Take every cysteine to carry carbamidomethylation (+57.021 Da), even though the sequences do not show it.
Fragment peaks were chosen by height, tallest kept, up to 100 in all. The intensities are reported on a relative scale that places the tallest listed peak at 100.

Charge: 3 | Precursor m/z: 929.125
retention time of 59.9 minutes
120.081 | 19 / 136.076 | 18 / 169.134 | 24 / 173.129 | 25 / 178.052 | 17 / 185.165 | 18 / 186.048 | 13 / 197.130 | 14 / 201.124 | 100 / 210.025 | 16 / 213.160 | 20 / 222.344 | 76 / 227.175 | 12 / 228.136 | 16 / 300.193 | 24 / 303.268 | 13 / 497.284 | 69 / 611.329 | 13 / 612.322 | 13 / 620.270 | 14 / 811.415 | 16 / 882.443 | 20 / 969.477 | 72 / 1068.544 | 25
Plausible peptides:
1) SLVPVPNSSSSSSSSNSLVSAAENPPQR (confidence 0.90)
Modifications: none
Chemical formula: C114H189N35O46
Matched intensity: 66%
Bonds covered: 8 of 27
Precursor neutral mass: 2784.353 Da
Assignments:
169.134 internal VP-CO
173.129 a2
185.165 internal LV-CO
197.130 internal VP
201.124 b2
213.160 internal LV
300.193 b3
497.284 y4
611.329 y5
811.415 y7
882.443 y8
969.477 y9
1068.544 y10

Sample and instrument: Source species: Homo sapiens. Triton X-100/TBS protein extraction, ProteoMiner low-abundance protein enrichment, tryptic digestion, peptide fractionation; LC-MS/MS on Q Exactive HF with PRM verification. Recorded for this sample: material: colon tissue; method: LC-MS/MS, Q Exactive HF. The proteins were cleaved with trypsin. Fragmentation was carried out by HCD.